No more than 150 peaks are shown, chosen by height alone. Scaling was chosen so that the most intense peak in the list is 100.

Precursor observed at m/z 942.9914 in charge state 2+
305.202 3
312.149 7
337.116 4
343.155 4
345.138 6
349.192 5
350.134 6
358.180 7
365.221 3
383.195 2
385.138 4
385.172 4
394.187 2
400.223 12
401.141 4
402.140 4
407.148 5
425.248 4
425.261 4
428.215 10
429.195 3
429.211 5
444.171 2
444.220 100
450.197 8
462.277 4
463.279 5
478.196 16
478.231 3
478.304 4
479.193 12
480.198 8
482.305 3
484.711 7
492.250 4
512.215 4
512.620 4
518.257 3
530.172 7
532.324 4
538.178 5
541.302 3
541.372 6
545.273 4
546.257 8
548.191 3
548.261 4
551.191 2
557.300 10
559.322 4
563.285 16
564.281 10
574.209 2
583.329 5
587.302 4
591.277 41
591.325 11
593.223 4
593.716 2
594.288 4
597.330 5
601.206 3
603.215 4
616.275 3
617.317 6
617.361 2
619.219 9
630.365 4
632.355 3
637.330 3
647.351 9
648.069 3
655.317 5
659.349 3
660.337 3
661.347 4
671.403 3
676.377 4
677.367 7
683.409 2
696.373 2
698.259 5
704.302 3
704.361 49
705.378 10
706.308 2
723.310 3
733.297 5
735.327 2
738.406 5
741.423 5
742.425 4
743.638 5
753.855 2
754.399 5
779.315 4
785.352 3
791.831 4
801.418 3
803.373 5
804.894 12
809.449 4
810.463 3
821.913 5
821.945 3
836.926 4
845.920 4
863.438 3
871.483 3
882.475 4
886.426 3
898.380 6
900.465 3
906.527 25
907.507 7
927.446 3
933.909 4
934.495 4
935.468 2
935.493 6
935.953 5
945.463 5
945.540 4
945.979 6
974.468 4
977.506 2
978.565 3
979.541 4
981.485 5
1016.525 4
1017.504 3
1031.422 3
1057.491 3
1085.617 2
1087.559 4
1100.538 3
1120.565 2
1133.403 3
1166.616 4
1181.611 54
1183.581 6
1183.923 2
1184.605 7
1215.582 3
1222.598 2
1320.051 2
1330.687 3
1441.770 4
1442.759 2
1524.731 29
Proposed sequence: IAGDAYLPVDEALIPDGR
Reliability: 0.90
Also possible: -
Modified residues: none | Calculated mass: 1883.9629 Da | Error: +2.8 ppm | Share of listed intensity explained: 33% | Source protein: Aldose 1-epimerase (galM, Q57DP9) | Location: 192-209 | Organism: Brucella abortus | Precursor neutral mass: 1883.968 Da | Stretches of unproven order: I1-A5, D10-E11, P15-R18
Assigned peaks:
- 444.220: y4
- 557.300: y5
- 741.423: y7
- 1181.611: y11
- 428.215: b5
- 591.277: b6
- 704.361: b7
- 801.418: b8
- 900.465: b9
- 1215.582: b12
- 1441.770: b14
- 882.475: b9-H2O
- 563.285: a6
- 350.134: int DAY
- 383.195: int IPDG
- 429.195: int DEAL
- 742.425: y7 M+1

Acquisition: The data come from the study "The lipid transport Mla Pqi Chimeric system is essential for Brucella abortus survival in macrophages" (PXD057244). The sample was taken from Brucella abortus. Experimental condition: material: cell lysate; extract: Strep-tag affinity pull-down of MpcA (MagStrep XT beads). Proteolytic enzyme: trypsin. Instrument: timsTOF Pro.